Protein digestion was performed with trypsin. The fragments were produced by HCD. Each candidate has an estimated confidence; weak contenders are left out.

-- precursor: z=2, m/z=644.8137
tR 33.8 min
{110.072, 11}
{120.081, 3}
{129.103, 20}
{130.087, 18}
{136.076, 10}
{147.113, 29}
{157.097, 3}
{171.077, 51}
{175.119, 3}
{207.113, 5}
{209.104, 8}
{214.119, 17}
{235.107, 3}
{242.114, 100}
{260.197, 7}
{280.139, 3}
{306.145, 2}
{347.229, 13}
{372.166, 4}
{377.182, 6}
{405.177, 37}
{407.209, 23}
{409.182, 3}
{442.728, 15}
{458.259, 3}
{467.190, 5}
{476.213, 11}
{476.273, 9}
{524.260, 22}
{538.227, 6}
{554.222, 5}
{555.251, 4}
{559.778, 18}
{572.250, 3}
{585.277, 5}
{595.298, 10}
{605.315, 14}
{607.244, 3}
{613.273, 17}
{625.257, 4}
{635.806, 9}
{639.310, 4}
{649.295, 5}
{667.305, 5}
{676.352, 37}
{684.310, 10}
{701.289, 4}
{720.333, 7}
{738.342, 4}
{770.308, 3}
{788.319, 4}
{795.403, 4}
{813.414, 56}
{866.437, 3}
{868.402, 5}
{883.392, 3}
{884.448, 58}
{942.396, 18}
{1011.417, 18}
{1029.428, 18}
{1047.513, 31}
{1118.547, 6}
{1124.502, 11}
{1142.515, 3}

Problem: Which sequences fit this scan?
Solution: [+42.0106]-GAAYAHAEESIK (prob. 99%)

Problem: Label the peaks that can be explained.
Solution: 110.07 = imm H, 129.10 = y1-18, 130.09 = y1-17, 136.08 = imm Y, 147.11 = y1, 171.08 = b2, 207.11 = int. AY-28, 209.10 = int. AH, 214.12 = a3, 235.11 = int. AY, 242.11 = b3, 260.20 = y2, 280.14 = int. AHA, 306.15 = int. AAY, 347.23 = y3, 372.17 = int. YAH, 377.18 = a4, 405.18 = b4, 407.21 = y7^2, 409.18 = int. AHAE, 442.73 = y8^2, 458.26 = y4-18, 467.19 = int. HAEE, 476.21 = b5, 476.27 = y4, 524.26 = y9^2, 559.78 = y10^2, 585.28 = a6, 595.30 = y11^2, 605.32 = y5, 613.27 = b6, 635.81 = p-18^2, 676.35 = y6, 684.31 = b7, 795.40 = y7-18, 813.41 = y7, 866.44 = y8-18, 884.45 = y8, 942.40 = b9, 1011.42 = b10-18, 1029.43 = b10, 1047.51 = y9, 1118.55 = y10, 1124.50 = b11-18, 1142.52 = b11

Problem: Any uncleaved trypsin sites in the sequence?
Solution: None present.

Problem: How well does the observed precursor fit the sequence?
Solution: Error in ppm: +2.6 (calculated m/z 644.8120).

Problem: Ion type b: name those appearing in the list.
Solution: b2, b3, b4, b5, b6, b7, b9, b10 and b11.